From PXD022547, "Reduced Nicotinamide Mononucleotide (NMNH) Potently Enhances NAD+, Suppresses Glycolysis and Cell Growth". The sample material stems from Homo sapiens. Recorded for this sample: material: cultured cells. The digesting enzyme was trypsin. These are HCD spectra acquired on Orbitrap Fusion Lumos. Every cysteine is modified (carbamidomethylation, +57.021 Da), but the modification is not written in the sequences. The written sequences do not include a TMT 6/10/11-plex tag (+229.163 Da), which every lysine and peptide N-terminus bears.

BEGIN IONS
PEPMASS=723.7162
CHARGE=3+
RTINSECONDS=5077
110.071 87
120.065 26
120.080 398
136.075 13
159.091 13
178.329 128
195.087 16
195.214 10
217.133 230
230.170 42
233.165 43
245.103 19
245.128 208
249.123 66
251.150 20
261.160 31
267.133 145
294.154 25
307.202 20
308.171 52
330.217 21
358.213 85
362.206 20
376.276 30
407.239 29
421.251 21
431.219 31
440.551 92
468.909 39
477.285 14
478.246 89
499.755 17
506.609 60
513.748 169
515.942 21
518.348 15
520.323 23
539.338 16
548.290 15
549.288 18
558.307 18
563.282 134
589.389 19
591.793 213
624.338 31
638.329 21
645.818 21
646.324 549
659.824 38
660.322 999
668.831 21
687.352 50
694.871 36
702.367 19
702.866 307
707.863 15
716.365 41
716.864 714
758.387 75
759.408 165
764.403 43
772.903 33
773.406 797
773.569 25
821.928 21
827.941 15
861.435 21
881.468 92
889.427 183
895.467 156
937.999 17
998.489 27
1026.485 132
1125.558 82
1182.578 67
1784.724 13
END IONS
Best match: GPSSEAMHVGHLIPFIFT
Estimated confidence: firm, 99%
Mods: only the fixed ones | Monoisotopic mass: 2168.1291 Da | Share of listed intensity explained: 72% | Protein's organism: Homo sapiens | Neutral mass: 2168.127 Da | Residues the ladder does not order: G1-S4
Peak identities: 120.065: y1; 267.133: y2; 624.338: y5; 558.307: b4; 687.352: b5; 758.387: b6; 889.427: b7; 1026.485: b8; 513.748: b8++; 1125.558: b9; 563.282: b9++; 1182.578: b10; 591.793: b10++; 660.322: b11++; 716.864: b12++; 773.406: b13++; 821.928: b14++; 895.467: b15++; 249.123: y2-H2O; 362.206: y3-H2O; 707.863: b12-H2O++; 764.403: b13-H2O++; 861.435: a7; 998.489: a8; 195.087: GH internal; 217.133: PF-CO internal; 233.165: FI-CO internal; 245.128: PF internal; 251.150: HL internal; 261.160: FI internal; 294.154: HVG internal; 308.171: GHL internal; 358.213: IPF internal; 407.239: VGHL internal; 110.071: imm. H; 120.080: imm. F; 230.170: whole tag